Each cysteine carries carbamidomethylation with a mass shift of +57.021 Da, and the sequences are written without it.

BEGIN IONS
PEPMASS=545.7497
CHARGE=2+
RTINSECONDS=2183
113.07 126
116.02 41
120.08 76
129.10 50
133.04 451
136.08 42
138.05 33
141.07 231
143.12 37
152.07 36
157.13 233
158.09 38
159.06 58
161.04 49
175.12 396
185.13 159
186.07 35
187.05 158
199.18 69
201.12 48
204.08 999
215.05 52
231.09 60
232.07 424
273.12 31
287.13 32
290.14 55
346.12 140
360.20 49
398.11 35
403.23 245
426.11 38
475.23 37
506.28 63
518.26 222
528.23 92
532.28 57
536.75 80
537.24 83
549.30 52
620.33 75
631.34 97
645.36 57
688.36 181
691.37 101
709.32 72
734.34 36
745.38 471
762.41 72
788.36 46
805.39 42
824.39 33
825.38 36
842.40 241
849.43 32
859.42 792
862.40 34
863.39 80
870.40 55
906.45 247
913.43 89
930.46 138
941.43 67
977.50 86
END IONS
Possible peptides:
1) CANGGLDLDR, 99%
Mods: only the fixed ones
Calculated monoisotopic mass: 1089.4873 Da
Bonds covered: 9 of 9
Organism: Marchantia polymorpha
Annotated peaks:
204.08: a2
859.42: y8
745.38: y7
133.04: a1
232.07: b2
175.12: y1
403.23: y3
842.40: y8-NH3
518.26: y4
688.36: y6
346.12: b3
930.46: y9
631.34: y5
913.43: y9-NH3
537.24: parent-NH3 2+
536.75: parent-H2O 2+
290.14: y2
158.09: y1-NH3
273.12: y2-NH3

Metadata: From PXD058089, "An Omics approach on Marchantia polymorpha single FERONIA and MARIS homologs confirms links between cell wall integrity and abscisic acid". Sample from Marchantia polymorpha. Recorded for this sample: run type: fraction series; material: thallus with rhizoids; pooled conditions: Tak-1, Tak-2, Mpfer-1, Mpmri-1; extract: strong cation exchange fractionation; fraction: SCX fraction 5. Cleavage enzyme: trypsin. These are HCD spectra acquired on Q Exactive Plus.